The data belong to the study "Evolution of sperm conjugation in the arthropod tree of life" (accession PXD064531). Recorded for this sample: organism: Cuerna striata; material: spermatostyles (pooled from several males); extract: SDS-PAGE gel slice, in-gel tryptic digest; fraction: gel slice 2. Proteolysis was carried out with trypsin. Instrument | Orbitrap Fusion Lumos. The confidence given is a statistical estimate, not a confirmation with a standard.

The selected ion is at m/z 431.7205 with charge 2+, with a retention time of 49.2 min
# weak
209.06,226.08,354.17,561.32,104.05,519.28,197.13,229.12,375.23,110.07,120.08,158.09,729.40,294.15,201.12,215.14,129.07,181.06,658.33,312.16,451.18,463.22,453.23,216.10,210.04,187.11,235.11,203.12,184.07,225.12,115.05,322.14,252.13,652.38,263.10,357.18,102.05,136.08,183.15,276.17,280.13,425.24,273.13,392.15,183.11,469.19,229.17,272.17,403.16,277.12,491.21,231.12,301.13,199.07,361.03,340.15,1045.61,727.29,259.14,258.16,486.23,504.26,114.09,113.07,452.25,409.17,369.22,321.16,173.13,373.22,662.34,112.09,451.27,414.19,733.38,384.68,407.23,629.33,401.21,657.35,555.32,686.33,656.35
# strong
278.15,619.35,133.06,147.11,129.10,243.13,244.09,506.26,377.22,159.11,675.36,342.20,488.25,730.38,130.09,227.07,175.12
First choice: DQLEVMK
Probability: 99%
PTMs: none
Formula: C36H63N9O13S
Monoisotopic mass: 861.4266 Da
Share of listed intensity explained: 58%
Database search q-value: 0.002
Order not shown by the fragments: D1-Q2
Interpreted peaks: 147.11: y1; 278.15: y2; 377.22: y3; 506.26: y4; 619.35: y5; 244.09: b2; 357.18: b3; 486.23: b4; 129.10: y1-H2O; 130.09: y1-NH3; 488.25: y4-H2O; 729.40: y6-H2O; 730.38: y6-NH3; 226.08: b2-H2O; 227.07: b2-NH3; 340.15: b3-NH3; 469.19: b4-NH3; 216.10: a2; 201.12: internal EV-CO; 203.12: internal VM-CO; 215.14: internal LE-CO; 225.12: internal LE-H2O; 229.12: internal EV; 231.12: internal VM; 243.13: internal LE; 342.20: internal LEV; 102.05: imm(E); 104.05: imm(M)